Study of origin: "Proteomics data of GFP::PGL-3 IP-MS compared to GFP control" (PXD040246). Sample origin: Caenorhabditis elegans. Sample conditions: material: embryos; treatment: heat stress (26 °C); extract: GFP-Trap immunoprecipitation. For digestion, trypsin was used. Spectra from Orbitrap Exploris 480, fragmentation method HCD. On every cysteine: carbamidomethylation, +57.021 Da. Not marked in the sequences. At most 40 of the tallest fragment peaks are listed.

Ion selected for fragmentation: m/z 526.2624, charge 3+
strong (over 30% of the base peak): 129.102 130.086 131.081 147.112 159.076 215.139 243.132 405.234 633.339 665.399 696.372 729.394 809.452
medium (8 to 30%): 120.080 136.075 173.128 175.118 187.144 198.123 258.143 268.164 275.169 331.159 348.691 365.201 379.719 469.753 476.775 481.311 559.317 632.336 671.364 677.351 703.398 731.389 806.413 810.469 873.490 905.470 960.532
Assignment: SAATIEQM[+15.9949]PPM[+15.9949]LQK
Estimated probability: 90%
Modifications: oxidation on M8 and oxidation on M11; Error: +1.1 ppm; Species: Caenorhabditis elegans; Neutral mass: 1575.765 Da; Residues the ladder does not order: S1-A2, A3-T4, I5-M8, P10-L12
Peak labels: 129.10 y1-H2O, 130.09 y1-NH3, 131.08 a2, 147.11 y1, 159.08 b2, 258.14 y2-NH3, 275.17 y2, 331.16 b4, 365.20 y6²⁺, 632.34 y5, 665.40 y6-CH4SO, 729.39 y6